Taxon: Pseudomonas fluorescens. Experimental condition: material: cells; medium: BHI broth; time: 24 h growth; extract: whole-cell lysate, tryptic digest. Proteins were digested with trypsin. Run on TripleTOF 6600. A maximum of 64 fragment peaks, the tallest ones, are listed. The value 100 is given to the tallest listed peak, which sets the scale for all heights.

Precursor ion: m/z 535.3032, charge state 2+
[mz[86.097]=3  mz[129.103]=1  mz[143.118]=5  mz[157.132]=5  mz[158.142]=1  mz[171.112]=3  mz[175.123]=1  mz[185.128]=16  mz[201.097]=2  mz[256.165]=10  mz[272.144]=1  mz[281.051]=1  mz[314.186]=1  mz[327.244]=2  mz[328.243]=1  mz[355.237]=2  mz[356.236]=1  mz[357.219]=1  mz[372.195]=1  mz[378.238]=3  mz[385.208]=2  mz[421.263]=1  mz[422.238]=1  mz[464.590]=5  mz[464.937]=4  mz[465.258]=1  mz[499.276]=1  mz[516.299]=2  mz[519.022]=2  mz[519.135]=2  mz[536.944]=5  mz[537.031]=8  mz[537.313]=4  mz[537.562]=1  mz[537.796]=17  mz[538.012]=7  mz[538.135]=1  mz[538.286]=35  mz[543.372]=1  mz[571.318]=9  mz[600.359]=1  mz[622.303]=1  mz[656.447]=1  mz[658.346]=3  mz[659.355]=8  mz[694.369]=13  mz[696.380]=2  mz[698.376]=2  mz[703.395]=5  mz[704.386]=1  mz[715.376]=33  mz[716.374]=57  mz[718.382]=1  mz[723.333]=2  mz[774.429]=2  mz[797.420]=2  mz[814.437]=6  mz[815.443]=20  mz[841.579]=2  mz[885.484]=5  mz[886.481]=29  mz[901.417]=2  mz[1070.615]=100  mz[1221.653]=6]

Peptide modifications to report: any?
None.

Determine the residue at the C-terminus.
Residue: arginine (R).

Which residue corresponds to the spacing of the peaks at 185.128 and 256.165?
Observed 71.037, residue mass 71.037, matched to alanine (A).

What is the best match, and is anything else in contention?
ALAVGSPAEVR
Chance of being right: 99%
Other candidates: -

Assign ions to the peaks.
571.318 -> y5; 658.346 -> y6; 715.376 -> y7; 814.437 -> y8; 885.484 -> y9; 185.128 -> b2; 256.165 -> b3; 355.237 -> b4; 797.420 -> y8-NH3; 157.132 -> a2; 86.097 -> imm(L/I)

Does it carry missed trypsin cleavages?
No site was missed.